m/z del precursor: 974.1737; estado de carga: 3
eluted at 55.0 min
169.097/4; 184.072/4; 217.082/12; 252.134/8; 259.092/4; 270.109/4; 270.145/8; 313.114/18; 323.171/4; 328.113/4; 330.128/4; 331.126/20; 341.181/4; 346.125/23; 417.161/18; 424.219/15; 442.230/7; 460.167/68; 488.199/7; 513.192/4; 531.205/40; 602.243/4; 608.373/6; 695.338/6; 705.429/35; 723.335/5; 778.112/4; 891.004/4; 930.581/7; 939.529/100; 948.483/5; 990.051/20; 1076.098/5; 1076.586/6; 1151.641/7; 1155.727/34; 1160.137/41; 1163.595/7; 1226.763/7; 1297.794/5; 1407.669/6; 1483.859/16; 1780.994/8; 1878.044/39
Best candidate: [Carbamyl]-ASEEAAPATATPPAEGEAAPKPKPPPIGPK, probability 80%
Fragment matches: 169.097: internal AP; 184.072: b2-H2O; 217.082: internal SE; 252.134: internal PAT-H2O; 259.092: internal EE; 270.145: internal PAT; 313.114: b3-H2O; 328.113: internal SEE-H2O; 330.128: internal EEA; 331.126: b3; 341.181: internal APAT; 346.125: internal SEE; 417.161: internal SEEA; 442.230: internal PATAT; 460.167: b4; 513.192: b5-H2O; 531.205: b5; 602.243: b6; 608.373: y6; 705.429: y7; 891.004: y18^2; 930.581: y9; 939.529: y19^2; 990.051: y20^2; 1076.098: y22^2; 1155.727: y11; 1160.137: y24^2; 1226.763: y12; 1297.794: y13; 1483.859: y15; 1780.994: y18; 1878.044: y19

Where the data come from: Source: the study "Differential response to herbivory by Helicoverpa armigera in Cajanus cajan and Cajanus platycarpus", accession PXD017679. Biological source: Cajanus cajan. Recorded for this sample: material: leaf. Proteins were cut into peptides with trypsin. The mass spectrometer used for acquisition was Q Exactive HF.